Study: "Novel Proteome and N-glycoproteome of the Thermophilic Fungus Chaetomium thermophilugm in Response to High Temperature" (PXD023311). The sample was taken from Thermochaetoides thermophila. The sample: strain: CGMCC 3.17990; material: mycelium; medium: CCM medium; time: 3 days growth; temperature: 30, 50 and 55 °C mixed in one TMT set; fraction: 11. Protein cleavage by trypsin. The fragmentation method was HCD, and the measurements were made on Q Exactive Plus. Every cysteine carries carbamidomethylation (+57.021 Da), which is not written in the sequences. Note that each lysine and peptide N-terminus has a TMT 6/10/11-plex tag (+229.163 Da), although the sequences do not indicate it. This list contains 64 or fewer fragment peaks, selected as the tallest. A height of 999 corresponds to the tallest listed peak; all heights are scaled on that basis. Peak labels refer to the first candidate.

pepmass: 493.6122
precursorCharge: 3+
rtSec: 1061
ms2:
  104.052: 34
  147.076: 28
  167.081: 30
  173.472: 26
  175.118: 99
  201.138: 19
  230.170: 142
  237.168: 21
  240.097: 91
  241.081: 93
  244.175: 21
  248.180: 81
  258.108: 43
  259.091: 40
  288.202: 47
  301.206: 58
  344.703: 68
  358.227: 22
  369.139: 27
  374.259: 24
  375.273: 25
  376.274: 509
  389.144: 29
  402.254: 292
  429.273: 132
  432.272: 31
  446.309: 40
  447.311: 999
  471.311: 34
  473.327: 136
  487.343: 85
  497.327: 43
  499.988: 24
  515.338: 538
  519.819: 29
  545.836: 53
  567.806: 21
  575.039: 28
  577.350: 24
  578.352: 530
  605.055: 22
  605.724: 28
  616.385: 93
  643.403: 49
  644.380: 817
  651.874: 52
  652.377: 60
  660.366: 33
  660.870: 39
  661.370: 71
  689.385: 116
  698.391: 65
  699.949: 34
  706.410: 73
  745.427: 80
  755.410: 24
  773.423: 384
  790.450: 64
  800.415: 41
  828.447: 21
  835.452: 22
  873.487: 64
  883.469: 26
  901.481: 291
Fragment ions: y1 +K 376.274, y2 +A 447.311, y3 +M 578.352, y4 +Q 706.410, y5 +E 835.452, b1 +A 301.206, b2 +T 402.254, b3 +I 515.338, b4 +E 644.380, b5 +E 773.423, b6 +Q 901.481, y4-NH3 689.385, b3-H2O 497.327, b5-H2O 755.410, b6-H2O 883.469, a2 374.259, a3 487.343, a4 616.385, a5 745.427, a6 873.487, int EQ-H2O 240.097, int EE-H2O 241.081, int EQ 258.108, int EE 259.091, Imm-M 104.052, whole tag 230.170
Likeliest peptide: ATIEEQMAK
Match confidence: secure, 99%
Mods: only the fixed ones
Formula: C58[13C]8H113N13[15N]2O20S
Calculated mass: 1477.8216 Da
Mass error: -4.6 ppm
Cleavages seen: 8 of 8
Protein match: Guanylate kinase (CTHT_0035690, G0S705)
Species: Chaetomium thermophilum
Precursor neutral mass: 1477.815 Da
Order not shown by the fragments: none